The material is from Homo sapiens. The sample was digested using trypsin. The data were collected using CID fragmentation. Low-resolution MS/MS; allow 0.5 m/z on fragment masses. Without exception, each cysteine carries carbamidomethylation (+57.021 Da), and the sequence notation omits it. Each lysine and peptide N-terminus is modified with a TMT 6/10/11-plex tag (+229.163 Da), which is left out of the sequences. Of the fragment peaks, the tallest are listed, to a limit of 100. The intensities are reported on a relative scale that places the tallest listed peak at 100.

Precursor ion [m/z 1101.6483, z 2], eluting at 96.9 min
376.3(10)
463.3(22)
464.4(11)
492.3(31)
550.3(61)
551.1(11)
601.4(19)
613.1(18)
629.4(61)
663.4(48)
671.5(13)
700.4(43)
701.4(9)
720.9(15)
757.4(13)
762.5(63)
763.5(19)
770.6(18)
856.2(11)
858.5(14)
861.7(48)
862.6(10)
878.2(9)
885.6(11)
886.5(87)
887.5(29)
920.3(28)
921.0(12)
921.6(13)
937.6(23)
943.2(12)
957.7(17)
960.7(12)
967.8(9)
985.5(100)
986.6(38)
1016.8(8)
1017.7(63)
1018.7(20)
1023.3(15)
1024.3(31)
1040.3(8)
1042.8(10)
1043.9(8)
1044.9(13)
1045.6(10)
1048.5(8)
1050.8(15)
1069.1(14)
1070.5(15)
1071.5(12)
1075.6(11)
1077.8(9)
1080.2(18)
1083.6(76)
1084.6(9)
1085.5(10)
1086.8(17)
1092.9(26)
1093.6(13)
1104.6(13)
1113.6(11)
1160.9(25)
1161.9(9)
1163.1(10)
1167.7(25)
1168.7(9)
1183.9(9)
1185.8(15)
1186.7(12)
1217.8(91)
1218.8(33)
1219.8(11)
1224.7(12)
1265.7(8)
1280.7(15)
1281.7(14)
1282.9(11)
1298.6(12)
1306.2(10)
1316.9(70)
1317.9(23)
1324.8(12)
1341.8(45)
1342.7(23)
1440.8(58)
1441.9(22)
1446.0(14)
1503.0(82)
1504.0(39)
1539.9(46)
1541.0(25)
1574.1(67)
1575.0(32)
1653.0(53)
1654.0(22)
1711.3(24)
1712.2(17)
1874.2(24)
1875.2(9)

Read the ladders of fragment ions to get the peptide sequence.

Precursor neutral mass is 2201.282 Da (m/z 1101.6483, charge state 2+).

For the y series, read from the C-terminus and start from water plus a proton (19.018):
y1 376.3: +357.3 = K(+229.16)
y2 463.3: +87.0 = S
y3 550.3: +87.0 = S
y4 663.4: +113.1 = L/I
y5 762.5: +99.1 = V
y6 861.7: +99.2 = V
y7 960.7: +99.0 = V
y8 1017.7: +57.0 = G
y9 1104.6: +86.9 = S
y10 1217.8: +113.2 = L/I
y11 1316.9: +99.1 = V
y12 1446.0: +129.1 = E
y13 1503.0: +57.0 = G
y14 1574.1: +71.1 = A
y16 1874.2: +300.1 = possibly H + Y, or N + W
MH+ exceeds the last y ion by 328.1, corresponding to V with the terminal +229.16

b ladder, read from the N-terminal end, beginning with a proton (1.007):
b2 492.3: +491.3 = possibly D + F, or D + M(+15.99), or M + M, or V + Y, after taking off the terminal +229.16
b3 629.4: +137.1 = H
b4 700.4: +71.0 = A
b5 757.4: +57.0 = G
b6 886.5: +129.1 = E
b7 985.5: +99.0 = V
b9 1185.8: +200.3 = possibly A + E, or L/I + S, or T + V
b? 1341.8: +156.0 = possibly R, or G + V
b? 1440.8: +99.0 = V
b? 1539.9: +99.1 = V
b? 1653.0: +113.1 = L/I
MH+ less water exceeds the last b ion by 531.3, corresponding to a gap that this step does not resolve

b 492.3 plus y 1874.2 differs from the neutral mass plus two protons by 163.2 = Y

The match is VYHAGEVLSGVVVISSK (calculated mass 2201.283 Da). The mass differences alone cannot distinguish L from I.

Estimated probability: 99%
Annotated peaks:
376.3 y1
463.3 y2
550.3 y3
663.4 y4
762.5 y5
861.7 y6
960.7 y7
1017.7 y8
1104.6 y9
1217.8 y10
1316.9 y11
1446.0 y12
1503.0 y13
1574.1 y14
856.2 y15^2
1874.2 y16
937.6 y16^2
492.3 b2
629.4 b3
700.4 b4
757.4 b5
886.5 b6
985.5 b7
1185.8 b9
1341.8 b11
1440.8 b12
1539.9 b13
1653.0 b14
1167.7 b9-H2O
1224.7 b10-H2O
601.4 a3
858.5 a6
957.7 a7
1092.9 parent-H2O^2
551.1 y3 iso1
701.4 b4 iso1
763.5 y5 iso1
862.6 y6 iso1
887.5 b6 iso1
986.6 b7 iso1
1018.7 y8 iso1
1168.7 b9-H2O iso1
1186.7 b9 iso1
1218.8 y10 iso1
1317.9 y11 iso1
1342.7 b11 iso1
1441.9 b12 iso1
1504.0 y13 iso1
1541.0 b13 iso1
1575.0 y14 iso1
1654.0 b14 iso1
1875.2 y16 iso1